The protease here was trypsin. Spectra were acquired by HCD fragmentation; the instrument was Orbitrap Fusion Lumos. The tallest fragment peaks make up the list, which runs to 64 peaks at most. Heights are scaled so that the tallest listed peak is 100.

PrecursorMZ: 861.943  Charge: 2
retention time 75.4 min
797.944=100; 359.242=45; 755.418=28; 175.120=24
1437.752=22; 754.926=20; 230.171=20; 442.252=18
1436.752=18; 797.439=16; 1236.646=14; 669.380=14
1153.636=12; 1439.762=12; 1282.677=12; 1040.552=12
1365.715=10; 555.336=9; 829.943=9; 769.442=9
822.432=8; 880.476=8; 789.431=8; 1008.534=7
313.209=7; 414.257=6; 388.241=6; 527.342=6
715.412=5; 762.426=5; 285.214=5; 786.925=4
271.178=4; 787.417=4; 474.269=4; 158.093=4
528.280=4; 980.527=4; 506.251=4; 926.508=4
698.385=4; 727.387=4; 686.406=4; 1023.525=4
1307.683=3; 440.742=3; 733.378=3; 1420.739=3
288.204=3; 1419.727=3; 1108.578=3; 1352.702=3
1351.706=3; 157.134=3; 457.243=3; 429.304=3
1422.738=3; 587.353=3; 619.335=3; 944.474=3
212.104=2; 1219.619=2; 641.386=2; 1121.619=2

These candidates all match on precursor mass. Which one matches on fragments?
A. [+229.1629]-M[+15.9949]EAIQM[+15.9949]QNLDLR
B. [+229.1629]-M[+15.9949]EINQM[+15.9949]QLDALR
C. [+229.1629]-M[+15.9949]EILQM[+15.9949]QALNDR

It's B: [+229.1629]-M[+15.9949]EINQM[+15.9949]QLDALR. Matching the b and y ions to the spectrum gives 3 for A, 9 for B and 3 for C.

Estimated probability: 99%
Marked peaks: 175.120 is y1; 288.204 is y2; 359.242 is y3; 474.269 is y4; 587.353 is y5; 715.412 is y6; 506.251 is b2; 619.335 is b3; 733.378 is b4; 158.093 is y1-NH3; 271.178 is y2-NH3; 457.243 is y4-NH3; 698.385 is y6-NH3; 926.508 is y8-CH4SO; 1040.552 is y9-CH4SO; 1153.636 is y10-CH4SO; 1282.677 is y11-CH4SO; 442.252 is b2-CH4SO; 555.336 is b3-CH4SO; 669.380 is b4-CH4SO; 797.439 is b5-CH4SO; 944.474 is b6-CH4SO; 829.943 is p-CH4SO++; 230.171 is intact tag